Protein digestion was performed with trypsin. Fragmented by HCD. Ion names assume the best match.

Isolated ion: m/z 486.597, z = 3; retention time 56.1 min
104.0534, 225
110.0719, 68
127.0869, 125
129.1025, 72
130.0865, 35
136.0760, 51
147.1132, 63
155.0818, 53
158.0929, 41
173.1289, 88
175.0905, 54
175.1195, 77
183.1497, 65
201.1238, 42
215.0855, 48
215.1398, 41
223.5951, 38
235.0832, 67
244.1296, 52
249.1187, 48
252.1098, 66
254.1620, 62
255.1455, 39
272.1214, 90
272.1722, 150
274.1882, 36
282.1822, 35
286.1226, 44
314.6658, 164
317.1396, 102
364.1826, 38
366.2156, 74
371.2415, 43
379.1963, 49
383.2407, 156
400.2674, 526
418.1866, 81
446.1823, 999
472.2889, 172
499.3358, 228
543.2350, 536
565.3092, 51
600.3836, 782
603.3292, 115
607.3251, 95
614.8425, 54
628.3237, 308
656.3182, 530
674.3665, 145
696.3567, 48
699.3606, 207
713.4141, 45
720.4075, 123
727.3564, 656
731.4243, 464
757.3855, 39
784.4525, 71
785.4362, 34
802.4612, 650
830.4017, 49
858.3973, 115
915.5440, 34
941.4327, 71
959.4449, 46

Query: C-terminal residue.
Lysine [K].

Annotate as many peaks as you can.
147.11 is y1, 400.27 is y3, 499.34 is y4, 600.38 is y5, 731.42 is y6, 366.22 is y6++, 802.46 is y7, 915.54 is y8, 317.14 is b2, 446.18 is b3, 223.60 is b3++, 543.24 is b4, 272.12 is b4++, 656.32 is b5, 727.36 is b6, 364.18 is b6++, 858.40 is b7, 959.44 is b8, 129.10 is y1-H2O, 130.09 is y1-NH3, 383.24 is y3-NH3, 713.41 is y6-H2O, 784.45 is y7-H2O, 785.44 is y7-NH3, 941.43 is b8-H2O, 418.19 is a3, 628.32 is a5, 699.36 is a6, 830.40 is a7, 173.13 is int(TV-CO), 201.12 is int(TV), 254.16 is int(PR), 282.18 is int(PIA), 104.05 is imm M

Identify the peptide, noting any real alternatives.
RC[+57.0215]EPIAMTVPRK, 99%